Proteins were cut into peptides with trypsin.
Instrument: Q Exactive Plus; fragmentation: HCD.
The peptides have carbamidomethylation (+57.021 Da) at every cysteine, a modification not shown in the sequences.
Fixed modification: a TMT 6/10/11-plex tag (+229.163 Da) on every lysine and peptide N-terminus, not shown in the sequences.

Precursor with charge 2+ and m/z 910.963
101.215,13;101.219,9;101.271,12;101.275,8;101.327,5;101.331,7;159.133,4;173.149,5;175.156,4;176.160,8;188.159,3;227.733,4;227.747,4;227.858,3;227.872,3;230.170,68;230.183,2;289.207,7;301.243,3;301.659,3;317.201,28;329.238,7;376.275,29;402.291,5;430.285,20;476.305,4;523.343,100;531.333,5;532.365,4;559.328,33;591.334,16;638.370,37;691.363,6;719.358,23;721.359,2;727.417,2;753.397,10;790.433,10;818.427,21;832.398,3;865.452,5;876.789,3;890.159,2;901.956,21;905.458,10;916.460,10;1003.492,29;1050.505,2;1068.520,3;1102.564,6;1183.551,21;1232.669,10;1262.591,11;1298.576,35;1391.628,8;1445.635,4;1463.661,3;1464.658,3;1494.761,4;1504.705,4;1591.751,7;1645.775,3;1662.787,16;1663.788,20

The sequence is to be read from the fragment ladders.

Precursor at m/z 910.963 and 2+, hence neutral mass 1819.911 Da.

From the C-terminus, the y series, with water plus one proton (19.018) as its origin:
y1 376.275: +357.257 = K(+229.16)
y2 523.343: +147.068 = F
y3 638.370: +115.027 = D
y4 753.397: +115.027 = D
y5 916.460: +163.063 = Y
y6 1003.492: +87.032 = S
y7 1102.564: +99.072 = V
y8 1262.591: +160.027 = C(+57.02)
y9 1391.628: +129.037 = E
y10 1504.705: +113.077 = L/I
From the final y ion to the full peptide (MH+): 316.21 = S with the terminal +229.16

b series | from N-terminus | start H+ (1.007):
b1 317.201: +316.194 = S with the terminal +229.16
b2 430.285: +113.084 = L/I
b3 559.328: +129.043 = E
b4 719.358: +160.030 = C(+57.02)
b5 818.427: +99.069 = V
b6 905.458: +87.031 = S
b7 1068.520: +163.062 = Y
b8 1183.551: +115.031 = D
b9 1298.576: +115.025 = D
b10 1445.635: +147.059 = F
From the last b ion up to MH+ less water: 357.27 = K(+229.16)

The peptide comes out as SLECVSYDDFK, calculated mass 1819.907 Da. These steps cannot tell L from I.

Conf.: 99%
Fragment annotation:
230.170 tag ion
289.207 a1
317.201 b1
376.275 y1
402.291 a2
430.285 b2
523.343 y2
531.333 a3
559.328 b3
638.370 y3
691.363 a4
719.358 b4
753.397 y4
790.433 a5
818.427 b5
901.956 p-H2O²⁺
905.458 b6
916.460 y5
1003.492 y6
1050.505 b7-H2O
1068.520 b7
1102.564 y7
1183.551 b8
1262.591 y8
1298.576 b9
1391.628 y9
1445.635 b10
1504.705 y10